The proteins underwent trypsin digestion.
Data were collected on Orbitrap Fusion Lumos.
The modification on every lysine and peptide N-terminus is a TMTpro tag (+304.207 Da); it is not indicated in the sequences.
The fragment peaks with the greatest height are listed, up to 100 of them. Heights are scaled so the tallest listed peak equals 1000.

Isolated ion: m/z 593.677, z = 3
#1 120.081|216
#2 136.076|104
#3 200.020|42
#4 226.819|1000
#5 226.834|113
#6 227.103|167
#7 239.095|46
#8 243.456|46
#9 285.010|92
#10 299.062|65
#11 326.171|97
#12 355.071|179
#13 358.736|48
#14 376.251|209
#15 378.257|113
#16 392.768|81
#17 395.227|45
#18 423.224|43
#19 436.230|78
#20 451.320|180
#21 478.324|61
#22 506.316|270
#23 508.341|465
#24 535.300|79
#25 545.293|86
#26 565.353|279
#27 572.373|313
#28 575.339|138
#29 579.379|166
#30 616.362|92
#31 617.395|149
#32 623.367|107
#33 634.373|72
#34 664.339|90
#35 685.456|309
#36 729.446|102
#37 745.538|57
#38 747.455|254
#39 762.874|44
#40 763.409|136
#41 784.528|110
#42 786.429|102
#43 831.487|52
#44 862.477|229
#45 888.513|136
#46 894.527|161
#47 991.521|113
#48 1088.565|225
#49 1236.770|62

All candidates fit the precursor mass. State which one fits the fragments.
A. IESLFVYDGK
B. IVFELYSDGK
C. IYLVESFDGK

Candidate A, IESLFVYDGK. In terms of matched b and y ions, the counts are 7 for A, 3 for B and 3 for C.

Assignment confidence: 0.99
Marked peaks:
| m/z | ion |
|---|---|
| 451.320 | y1 |
| 508.341 | y2 |
| 623.367 | y3 |
| 786.429 | y4 |
| 634.373 | b3 |
| 747.455 | b4 |
| 894.527 | b5 |
| 616.362 | b3-H2O |
| 729.446 | b4-H2O |
| 120.081 | immonium F |
| 136.076 | immonium Y |